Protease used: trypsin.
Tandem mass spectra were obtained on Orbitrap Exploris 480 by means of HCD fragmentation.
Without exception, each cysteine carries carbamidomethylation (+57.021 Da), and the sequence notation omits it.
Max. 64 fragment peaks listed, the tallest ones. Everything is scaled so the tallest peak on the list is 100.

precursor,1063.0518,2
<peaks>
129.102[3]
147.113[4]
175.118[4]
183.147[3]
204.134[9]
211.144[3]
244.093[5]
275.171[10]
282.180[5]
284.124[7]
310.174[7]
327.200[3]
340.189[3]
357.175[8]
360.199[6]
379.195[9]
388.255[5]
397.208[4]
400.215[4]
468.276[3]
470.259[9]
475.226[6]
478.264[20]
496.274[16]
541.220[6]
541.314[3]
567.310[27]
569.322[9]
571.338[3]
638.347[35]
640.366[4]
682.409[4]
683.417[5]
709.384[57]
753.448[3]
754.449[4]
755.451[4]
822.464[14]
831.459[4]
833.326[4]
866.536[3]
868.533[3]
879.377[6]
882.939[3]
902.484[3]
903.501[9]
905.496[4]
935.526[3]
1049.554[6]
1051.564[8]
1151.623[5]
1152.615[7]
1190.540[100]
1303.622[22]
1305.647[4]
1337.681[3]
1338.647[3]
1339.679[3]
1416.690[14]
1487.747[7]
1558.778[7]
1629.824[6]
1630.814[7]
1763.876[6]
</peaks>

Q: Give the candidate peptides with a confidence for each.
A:
* [Gln->pyro-Glu]-QVVSVAAALIPFLENDDANR [firm]

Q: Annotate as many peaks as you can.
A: y_1 at 175.12, IP-CO internal at 183.15, IP internal at 211.14, a_3 at 282.18, b_3 at 310.17, AAAL internal at 327.20, y_3 at 360.20, b_4-H2O at 379.20, b_4 at 397.21, a_5 at 468.28, y_4 at 475.23, b_5-H2O at 478.26, b_5 at 496.27, b_6 at 567.31, b_7 at 638.35, b_8 at 709.38, b_9 at 822.46, y_7 at 833.33, y_10 at 1190.54, y_11 at 1303.62, y_12 at 1416.69, y_13 at 1487.75, y_14 at 1558.78, y_15 at 1629.82, y_15 13C at 1630.81
Probable co-eluting peptide: DAGLLVIALDTPLEPADAADATFATDNLLAGK [z=3] - y_1 at 147.11, y_2 at 204.13, b_3 at 244.09, y_3 at 275.17, b_4 at 357.18, y_4 at 388.26, b_5 at 470.26, b_6 at 569.32, b_7 at 682.41, b_8 at 753.45, b_9 at 866.54, y_9 at 902.48, y_10 at 1049.55